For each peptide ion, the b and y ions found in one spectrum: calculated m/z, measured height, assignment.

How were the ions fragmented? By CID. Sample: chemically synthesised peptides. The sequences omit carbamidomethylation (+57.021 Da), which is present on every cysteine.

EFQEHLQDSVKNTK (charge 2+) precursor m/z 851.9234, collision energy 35
362.203 30 y3
490.298 30 y4
585.317 25 y10 2+
589.367 10 y5
649.839 10 y11 2+
671.278 30 b5
676.399 100 y6
713.868 15 y12 2+
728.347 15 b12 2+
778.871 60 b13 2+
784.362 50 b6
787.402 80 y13 2+
791.426 35 y7
912.421 30 b7
919.484 45 y8
1027.448 90 b8
1032.568 60 y9
1114.480 10 b9
1169.627 60 y10
1213.548 30 b10
1298.670 20 y11
1341.643 30 b11

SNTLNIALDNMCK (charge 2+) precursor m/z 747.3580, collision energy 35
303.130 6 b3
307.143 5 y2
416.214 5 b4
438.184 6 y3
530.257 6 b5
552.227 19 y4
643.341 29 b6
646.820 10 y11 2+
667.254 46 y5
703.842 2 y12 2+
714.378 13 b7
780.338 46 y6
827.462 9 b8
851.375 100 y7
942.489 12 b9
964.459 25 y8
1056.532 4 b10
1078.502 53 y9
1187.573 5 b11
1191.586 10 y10
1292.634 8 y11
1347.603 9 b12

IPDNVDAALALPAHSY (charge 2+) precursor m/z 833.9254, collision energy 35
326.171 2 b3
406.172 13 y3
440.214 4 b4
477.209 2 y4
539.282 8 b5
574.262 100 y5
654.309 14 b6
687.346 44 y6
699.872 29 b14 2+
725.346 4 b7
743.388 31 b15 2+
758.383 29 y7
777.383 27 y15 2+
796.384 16 b8
871.467 23 y8
909.468 11 b9
942.504 18 y9
980.505 49 b10
1013.541 18 y10
1093.589 46 b11
1128.568 32 y11
1227.637 5 y12
1261.679 8 b13
1341.680 4 y13
1456.707 6 y14

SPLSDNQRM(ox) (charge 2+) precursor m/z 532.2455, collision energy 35
166.053 9 y1
185.092 4 b2
298.176 12 b3
322.154 6 y2
383.661 2 y6 2+
385.208 5 b4
440.203 12 y7 2+
449.723 10 b8 2+
450.213 8 y3
488.729 19 y8 2+
500.235 100 b5